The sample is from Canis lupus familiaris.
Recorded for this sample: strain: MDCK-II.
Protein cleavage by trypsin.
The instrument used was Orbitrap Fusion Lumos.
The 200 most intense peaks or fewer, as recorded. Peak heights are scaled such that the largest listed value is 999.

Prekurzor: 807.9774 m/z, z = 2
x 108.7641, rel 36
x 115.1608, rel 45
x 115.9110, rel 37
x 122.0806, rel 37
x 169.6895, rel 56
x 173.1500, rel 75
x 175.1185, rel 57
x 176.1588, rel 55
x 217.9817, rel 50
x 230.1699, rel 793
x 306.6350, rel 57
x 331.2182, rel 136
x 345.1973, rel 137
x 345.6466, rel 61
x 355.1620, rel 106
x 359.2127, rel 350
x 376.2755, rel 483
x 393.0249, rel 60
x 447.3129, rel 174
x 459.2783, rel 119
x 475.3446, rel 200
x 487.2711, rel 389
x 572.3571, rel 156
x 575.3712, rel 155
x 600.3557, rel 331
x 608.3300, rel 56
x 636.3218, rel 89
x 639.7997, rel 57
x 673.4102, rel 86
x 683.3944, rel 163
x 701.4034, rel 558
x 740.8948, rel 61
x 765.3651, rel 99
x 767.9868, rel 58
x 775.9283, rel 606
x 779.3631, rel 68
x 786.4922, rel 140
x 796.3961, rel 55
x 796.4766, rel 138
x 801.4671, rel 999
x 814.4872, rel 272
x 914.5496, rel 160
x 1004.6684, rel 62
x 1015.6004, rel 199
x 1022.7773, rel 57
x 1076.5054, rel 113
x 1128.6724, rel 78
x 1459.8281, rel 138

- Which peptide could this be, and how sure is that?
  [+229.1629]-EQITLPEQAK[+229.1629]
Confidence: 99%

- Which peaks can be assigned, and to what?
  230.1699  whole tag
331.2182  a1
355.1620  int PEQ
359.2127  b1
376.2755  y1
447.3129  y2
459.2783  a2
487.2711  b2
572.3571  a3
575.3712  y3
600.3557  b3
673.4102  a4
683.3944  b4-H2O
701.4034  b4
786.4922  a5
796.4766  b5-H2O
801.4671  y5
814.4872  b5
914.5496  y6
1015.6004  y7
1128.6724  y8

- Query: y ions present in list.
  y1, y2, y3, y5, y6, y7 and y8.